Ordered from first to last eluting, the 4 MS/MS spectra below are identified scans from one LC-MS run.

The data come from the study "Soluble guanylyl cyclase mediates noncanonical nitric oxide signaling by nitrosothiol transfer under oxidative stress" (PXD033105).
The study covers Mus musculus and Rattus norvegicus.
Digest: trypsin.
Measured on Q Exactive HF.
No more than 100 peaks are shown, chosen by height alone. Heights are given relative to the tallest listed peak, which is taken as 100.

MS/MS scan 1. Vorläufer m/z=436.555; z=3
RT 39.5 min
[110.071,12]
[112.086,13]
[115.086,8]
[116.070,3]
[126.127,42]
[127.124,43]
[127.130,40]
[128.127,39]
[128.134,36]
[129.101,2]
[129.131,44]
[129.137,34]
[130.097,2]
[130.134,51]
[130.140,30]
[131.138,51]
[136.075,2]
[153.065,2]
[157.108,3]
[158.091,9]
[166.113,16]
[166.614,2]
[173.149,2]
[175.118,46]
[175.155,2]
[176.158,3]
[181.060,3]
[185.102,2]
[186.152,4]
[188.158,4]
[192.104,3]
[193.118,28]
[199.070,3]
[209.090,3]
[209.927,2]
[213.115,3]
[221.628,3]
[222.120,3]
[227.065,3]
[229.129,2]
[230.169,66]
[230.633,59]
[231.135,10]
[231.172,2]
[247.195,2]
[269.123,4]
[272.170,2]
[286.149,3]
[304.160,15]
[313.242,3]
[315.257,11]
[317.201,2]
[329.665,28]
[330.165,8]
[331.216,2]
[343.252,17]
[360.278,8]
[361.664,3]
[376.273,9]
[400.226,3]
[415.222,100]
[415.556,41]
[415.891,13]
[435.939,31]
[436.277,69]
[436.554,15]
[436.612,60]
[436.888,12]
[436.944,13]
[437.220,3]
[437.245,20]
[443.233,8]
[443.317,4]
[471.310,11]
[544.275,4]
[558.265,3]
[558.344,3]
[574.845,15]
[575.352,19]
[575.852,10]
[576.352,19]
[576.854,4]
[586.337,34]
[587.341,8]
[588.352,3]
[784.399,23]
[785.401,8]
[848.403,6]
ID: [TMT6plex]-LQDM[Oxidation]DERR (confidence 0.99)
Modified residues: a TMT 6/10/11-plex tag on the N-terminus and oxidation on M4
Neutral mass: 1306.643 Da
Peak labels:
imm. R-NH3	112.086
tag reporter	126.127
tag reporter	127.124
tag reporter	127.130
tag reporter	128.127
tag reporter	128.134
tag reporter	129.131
tag reporter	129.137
tag reporter	130.134
tag reporter	130.140
tag reporter	131.138
y1-H2O+	157.108
y1-NH3+	158.091
y2++	166.113
y2++ isotope	166.614
y1+	175.118
y3-H2O++	221.628
y3-NH3++	222.120
tag ion	230.169
y3++	230.633
y3++ isotope	231.135
tag ion isotope	231.172
a1+	315.257
y5-CH4SO++	329.665
y5-CH4SO++ isotope	330.165
y2+	331.216
b1+	343.252
y5++	361.664
precursor-CH4SO+++	415.222
precursor-CH4SO+++ isotope	415.556
precursor-CH4SO+++ 2nd isotope	415.891
precursor+++	436.554
precursor+++ isotope	436.888
precursor+++ 2nd isotope	437.220
y3-NH3+	443.233
a2+	443.317
b2+	471.310
y4-NH3+	558.265
a3+	558.344
b3+	586.337
b3+ isotope	587.341
b5-CH4SO+	784.399
b5-CH4SO+ isotope	785.401
b5+	848.403

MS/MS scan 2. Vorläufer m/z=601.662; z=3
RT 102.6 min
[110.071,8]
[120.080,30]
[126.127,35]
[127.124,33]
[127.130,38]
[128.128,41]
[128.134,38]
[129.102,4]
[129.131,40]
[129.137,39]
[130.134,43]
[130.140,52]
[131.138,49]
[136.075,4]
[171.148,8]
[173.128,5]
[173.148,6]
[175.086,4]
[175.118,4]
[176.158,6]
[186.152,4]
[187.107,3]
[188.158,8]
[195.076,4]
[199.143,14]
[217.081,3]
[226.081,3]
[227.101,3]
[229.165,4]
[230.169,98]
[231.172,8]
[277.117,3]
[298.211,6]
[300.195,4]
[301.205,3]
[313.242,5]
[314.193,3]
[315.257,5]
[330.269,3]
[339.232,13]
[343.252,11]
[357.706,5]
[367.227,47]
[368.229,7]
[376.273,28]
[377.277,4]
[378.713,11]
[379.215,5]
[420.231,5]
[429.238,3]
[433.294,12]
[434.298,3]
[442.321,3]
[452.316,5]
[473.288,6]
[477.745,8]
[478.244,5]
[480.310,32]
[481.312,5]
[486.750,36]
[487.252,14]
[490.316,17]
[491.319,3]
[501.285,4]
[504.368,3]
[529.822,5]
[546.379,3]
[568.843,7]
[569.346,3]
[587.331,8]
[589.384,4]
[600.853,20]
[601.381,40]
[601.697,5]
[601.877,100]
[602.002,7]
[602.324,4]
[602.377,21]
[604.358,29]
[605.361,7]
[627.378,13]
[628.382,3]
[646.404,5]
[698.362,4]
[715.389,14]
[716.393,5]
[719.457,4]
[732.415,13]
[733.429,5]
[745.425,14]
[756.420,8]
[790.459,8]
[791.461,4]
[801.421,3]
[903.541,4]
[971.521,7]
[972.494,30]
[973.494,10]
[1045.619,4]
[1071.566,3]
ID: [TMT6plex]-HLFETDVQNNK[TMT6plex] (confidence 0.99)
Modified residues: a TMT 6/10/11-plex tag on the N-terminus and a TMT 6/10/11-plex tag on K11
Neutral mass: 1801.964 Da
Peak labels:
imm. H	110.071
imm. F	120.080
tag reporter	126.127
tag reporter	127.124
tag reporter	127.130
tag reporter	128.128
tag reporter	128.134
tag reporter	129.131
tag reporter	129.137
tag reporter	130.134
tag reporter	130.140
tag reporter	131.138
int. TD	217.081
tag ion	230.169
tag ion isotope	231.172
int. FE	277.117
b3++	314.193
a1+	339.232
b1+	367.227
b1+ isotope	368.229
y1+	376.273
y1+ isotope	377.277
b4++	378.713
b4++ isotope	379.215
b5-H2O++	420.231
b5++	429.238
a2+	452.316
y2-NH3+	473.288
b6-H2O++	477.745
b6-H2O++ isotope	478.244
b2+	480.310
b2+ isotope	481.312
b6++	486.750
b6++ isotope	487.252
y2+	490.316
y2+ isotope	491.319
y3-NH3+	587.331
y3+	604.358
y3+ isotope	605.361
b3+	627.378
b3+ isotope	628.382
y4-NH3+	715.389
y4-NH3+ isotope	716.393
y4+	732.415
b4+	756.420
b6+	972.494
b6+ isotope	973.494
b7+	1071.566

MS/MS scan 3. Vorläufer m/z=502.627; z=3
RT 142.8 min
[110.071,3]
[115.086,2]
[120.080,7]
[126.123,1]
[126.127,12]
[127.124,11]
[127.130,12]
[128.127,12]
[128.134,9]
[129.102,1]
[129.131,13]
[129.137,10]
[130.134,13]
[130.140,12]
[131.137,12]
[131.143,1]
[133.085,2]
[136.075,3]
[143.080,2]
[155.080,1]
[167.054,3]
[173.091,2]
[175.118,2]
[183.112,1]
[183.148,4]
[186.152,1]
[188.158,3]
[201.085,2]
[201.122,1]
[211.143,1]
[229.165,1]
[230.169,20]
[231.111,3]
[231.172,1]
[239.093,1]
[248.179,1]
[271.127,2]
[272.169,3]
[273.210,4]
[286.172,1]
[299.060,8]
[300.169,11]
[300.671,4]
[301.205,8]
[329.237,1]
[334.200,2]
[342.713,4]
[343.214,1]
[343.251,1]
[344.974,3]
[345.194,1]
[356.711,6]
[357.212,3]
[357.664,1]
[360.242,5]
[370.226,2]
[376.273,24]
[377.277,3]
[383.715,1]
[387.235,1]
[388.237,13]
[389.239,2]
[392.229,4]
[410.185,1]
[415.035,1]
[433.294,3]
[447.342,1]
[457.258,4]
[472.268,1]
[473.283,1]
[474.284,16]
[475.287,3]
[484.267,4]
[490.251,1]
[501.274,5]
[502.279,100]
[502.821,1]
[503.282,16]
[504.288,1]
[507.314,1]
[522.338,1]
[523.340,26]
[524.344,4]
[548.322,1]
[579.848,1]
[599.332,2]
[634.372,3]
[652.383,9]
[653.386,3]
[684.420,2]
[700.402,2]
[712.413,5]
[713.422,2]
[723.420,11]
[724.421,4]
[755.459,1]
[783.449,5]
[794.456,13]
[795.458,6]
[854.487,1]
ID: [TMT6plex]-ASNPLAAEFK[TMT6plex] (confidence 0.99)
Modified residues: a TMT 6/10/11-plex tag on the N-terminus and a TMT 6/10/11-plex tag on K10
Neutral mass: 1504.859 Da
Peak labels:
int. AA-CO	115.086
imm. F	120.080
tag reporter	126.123
tag reporter	126.127
tag reporter	127.124
tag reporter	127.130
tag reporter	128.127
tag reporter	128.134
tag reporter	129.131
tag reporter	129.137
tag reporter	130.134
tag reporter	130.140
tag reporter	131.137
tag reporter	131.143
int. AA	143.080
int. AE-CO	173.091
int. PL-CO	183.148
int. AE	201.085
int. PL	211.143
tag ion	230.169
tag ion isotope	231.172
a1+	273.210
b1+	301.205
a2+	360.242
b2-H2O+	370.226
y1+	376.273
y1+ isotope	377.277
b2+	388.237
b2+ isotope	389.239
a3+	474.284
a3+ isotope	475.287
b3-H2O+	484.267
y2+	523.340
y2+ isotope	524.344
b4+	599.332
y3-H2O+	634.372
y3+	652.383
y3+ isotope	653.386
a5+	684.420
b5+	712.413
b5+ isotope	713.422
y4+	723.420
y4+ isotope	724.421
a6+	755.459
b6+	783.449
y5+	794.456
y5+ isotope	795.458
b7+	854.487

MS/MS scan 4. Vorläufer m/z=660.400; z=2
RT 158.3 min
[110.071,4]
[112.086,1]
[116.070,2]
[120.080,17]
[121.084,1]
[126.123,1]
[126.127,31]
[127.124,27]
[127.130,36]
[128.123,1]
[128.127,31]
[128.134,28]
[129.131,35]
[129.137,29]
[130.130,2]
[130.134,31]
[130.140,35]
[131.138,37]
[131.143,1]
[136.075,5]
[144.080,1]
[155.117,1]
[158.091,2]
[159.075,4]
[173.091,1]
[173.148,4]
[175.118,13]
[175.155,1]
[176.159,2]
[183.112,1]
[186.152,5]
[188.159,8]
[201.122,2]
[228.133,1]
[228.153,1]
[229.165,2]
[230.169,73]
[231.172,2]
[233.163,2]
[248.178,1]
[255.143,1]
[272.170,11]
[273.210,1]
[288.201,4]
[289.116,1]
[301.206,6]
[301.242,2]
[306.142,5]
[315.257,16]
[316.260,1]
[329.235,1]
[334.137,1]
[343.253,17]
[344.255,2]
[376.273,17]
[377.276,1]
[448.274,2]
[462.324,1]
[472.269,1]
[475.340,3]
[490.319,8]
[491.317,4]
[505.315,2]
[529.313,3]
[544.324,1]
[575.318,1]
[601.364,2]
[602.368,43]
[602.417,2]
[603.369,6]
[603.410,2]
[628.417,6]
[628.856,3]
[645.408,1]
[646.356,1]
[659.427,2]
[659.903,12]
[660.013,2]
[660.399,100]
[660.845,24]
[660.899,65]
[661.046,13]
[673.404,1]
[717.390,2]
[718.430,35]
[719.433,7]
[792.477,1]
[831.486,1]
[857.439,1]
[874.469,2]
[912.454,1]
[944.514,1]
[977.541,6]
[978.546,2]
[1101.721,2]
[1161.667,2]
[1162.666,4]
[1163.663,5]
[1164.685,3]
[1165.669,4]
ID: [TMT6plex]-IFLDPEK[TMT6plex] (confidence 0.99)
Modified residues: a TMT 6/10/11-plex tag on the N-terminus and a TMT 6/10/11-plex tag on K7
Protein's organism: Rattus norvegicus
Neutral mass: 1318.785 Da
Peak labels:
imm. F	120.080
imm. F isotope	121.084
tag reporter	126.123
tag reporter	126.127
tag reporter	127.124
tag reporter	127.130
tag reporter	128.123
tag reporter	128.127
tag reporter	128.134
tag reporter	129.131
tag reporter	129.137
tag reporter	130.130
tag reporter	130.134
tag reporter	130.140
tag reporter	131.138
tag reporter	131.143
tag ion	230.169
tag ion isotope	231.172
a1+	315.257
a1+ isotope	316.260
b1+	343.253
b1+ isotope	344.255
y1+	376.273
y1+ isotope	377.276
a2+	462.324
b2+	490.319
y2+	505.315
y3+	602.368
y3+ isotope	603.369
b3+	603.410
precursor++	660.399
precursor++ isotope	660.899
y4+	717.390
b4+	718.430
b4+ isotope	719.433
b6+	944.514
y6+	977.541
y6+ isotope	978.546